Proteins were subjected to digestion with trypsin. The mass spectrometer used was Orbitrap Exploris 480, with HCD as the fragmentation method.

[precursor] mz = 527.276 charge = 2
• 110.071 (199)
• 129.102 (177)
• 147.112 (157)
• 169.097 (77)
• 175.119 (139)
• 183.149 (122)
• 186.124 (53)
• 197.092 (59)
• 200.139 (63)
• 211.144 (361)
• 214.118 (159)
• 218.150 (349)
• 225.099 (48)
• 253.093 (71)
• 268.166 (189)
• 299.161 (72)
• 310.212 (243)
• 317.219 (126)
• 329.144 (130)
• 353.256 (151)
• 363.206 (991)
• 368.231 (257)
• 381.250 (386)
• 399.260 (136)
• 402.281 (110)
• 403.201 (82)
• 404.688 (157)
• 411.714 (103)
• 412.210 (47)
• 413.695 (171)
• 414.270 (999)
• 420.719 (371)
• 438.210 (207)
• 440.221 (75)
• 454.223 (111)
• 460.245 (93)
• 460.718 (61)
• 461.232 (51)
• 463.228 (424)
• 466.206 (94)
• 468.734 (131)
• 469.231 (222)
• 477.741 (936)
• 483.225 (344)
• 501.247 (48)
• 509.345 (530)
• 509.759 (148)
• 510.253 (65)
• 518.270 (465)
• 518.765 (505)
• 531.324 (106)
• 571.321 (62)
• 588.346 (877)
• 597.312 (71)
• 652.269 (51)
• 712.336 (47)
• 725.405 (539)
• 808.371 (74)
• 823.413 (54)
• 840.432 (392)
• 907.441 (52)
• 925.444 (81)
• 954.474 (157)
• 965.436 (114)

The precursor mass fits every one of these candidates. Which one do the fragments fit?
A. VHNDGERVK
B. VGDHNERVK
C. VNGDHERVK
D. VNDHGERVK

D - VNDHGERVK.

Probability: 0.99
Explained peaks: 110.071 (imm(H)) | 129.102 (y1-H2O) | 147.112 (y1) | 186.124 (a2) | 197.092 (b2-NH3) | 214.118 (b2) | 225.099 (int DH-CO) | 253.093 (int DH) | 329.144 (b3) | 363.206 (y6²⁺) | 402.281 (y3) | 404.688 (b7²⁺) | 411.714 (y7-H2O²⁺) | 412.210 (y7-NH3²⁺) | 420.719 (y7²⁺) | 438.210 (a4) | 454.223 (b8²⁺) | 466.206 (b4) | 468.734 (y8-H2O²⁺) | 469.231 (y8-NH3²⁺) | 477.741 (y8²⁺) | 518.270 (parent-H2O²⁺) | 518.765 (parent-NH3²⁺) | 531.324 (y4) | 571.321 (y5-NH3) | 588.346 (y5) | 652.269 (b6) | 725.405 (y6) | 808.371 (b7) | 823.413 (y7-NH3) | 840.432 (y7) | 907.441 (b8) | 954.474 (y8)